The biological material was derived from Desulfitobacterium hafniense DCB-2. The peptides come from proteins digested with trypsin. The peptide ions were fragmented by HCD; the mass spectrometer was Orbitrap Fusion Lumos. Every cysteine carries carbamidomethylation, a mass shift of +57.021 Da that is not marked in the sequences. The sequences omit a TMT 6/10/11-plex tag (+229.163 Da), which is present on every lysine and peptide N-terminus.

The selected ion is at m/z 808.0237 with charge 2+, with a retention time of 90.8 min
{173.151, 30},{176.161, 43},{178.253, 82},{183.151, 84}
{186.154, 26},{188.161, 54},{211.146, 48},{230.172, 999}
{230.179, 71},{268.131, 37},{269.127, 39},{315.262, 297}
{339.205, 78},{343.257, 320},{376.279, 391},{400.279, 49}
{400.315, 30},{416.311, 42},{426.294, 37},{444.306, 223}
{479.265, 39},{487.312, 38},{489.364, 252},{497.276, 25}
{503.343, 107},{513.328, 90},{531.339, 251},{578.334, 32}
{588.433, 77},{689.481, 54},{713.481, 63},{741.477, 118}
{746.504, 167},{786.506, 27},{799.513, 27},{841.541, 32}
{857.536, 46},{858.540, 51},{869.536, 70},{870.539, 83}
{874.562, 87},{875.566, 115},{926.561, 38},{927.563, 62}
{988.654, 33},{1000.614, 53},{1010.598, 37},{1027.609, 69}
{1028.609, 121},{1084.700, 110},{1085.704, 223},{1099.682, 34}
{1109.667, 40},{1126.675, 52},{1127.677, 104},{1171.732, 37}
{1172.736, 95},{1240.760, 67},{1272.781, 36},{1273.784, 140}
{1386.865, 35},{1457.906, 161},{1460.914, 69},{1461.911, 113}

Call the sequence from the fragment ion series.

Precursor record: m/z 808.0237 | charge 2+ | neutral mass 1614.033 Da.

y series (read from the C-terminus; start 19.018, water plus a proton):
y1 376.279: +357.261 = K(+229.16)
y2 489.364: +113.085 = L/I
y3 588.433: +99.069 = V
y4 689.481: +101.048 = T
y5 746.504: +57.023 = G
y6 874.562: +128.058 = Q
y8 1084.700: +210.138 = a mass that would fit L/I + P
y9 1171.732: +87.032 = S
y10 1272.781: +101.049 = T
Gap from the last y ion to MH+: 342.26 = L/I with the terminal +229.16

b ions in order from the N-terminus, measured from a proton (1.007):
b1 343.257: +342.250 = L/I with the terminal +229.16
b2 444.306: +101.049 = T
b3 531.339: +87.033 = S
b5 741.477: +210.138 = a mass that would fit L/I + P
b6 869.536: +128.059 = Q
b7 926.561: +57.025 = G
b8 1027.609: +101.048 = T
b9 1126.675: +99.066 = V
Taking water and the last b ion from MH+ leaves 470.35 = a mass that would fit K(+229.16) + L/I

These steps get as far as LTS<gap 210.138>QGTVLK, leaving the gaps open. Read L as L or I.

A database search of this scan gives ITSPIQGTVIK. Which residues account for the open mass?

Gap 210.138 -> PI (210.137)
Whole peptide: calculated 1614.012 Da, measured 1614.033.

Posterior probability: 0.99
Interpreted peaks: whole tag = 230.172, y1 = 376.279, b1 = 343.257, a1 = 315.262, y2 = 489.364, b3 = 531.339, b2 = 444.306, y5 = 746.504, b5 = 741.477, y8 = 1084.700, a3 = 503.343, b3-H2O = 513.328, y6 = 874.562, int(PI-CO) = 183.151, int(PIQ) = 339.205, y3 = 588.433, b6 = 869.536, b8 = 1027.609, a5 = 713.481, y4 = 689.481, b9 = 1126.675, int(PI) = 211.146, y6-NH3 = 857.536, a2 = 416.311, b7 = 926.561, y9 = 1171.732, b2-H2O = 426.294, y10 = 1272.781, a6 = 841.541, precursor-NH3²⁺ = 799.513, int(PIQGT) = 497.276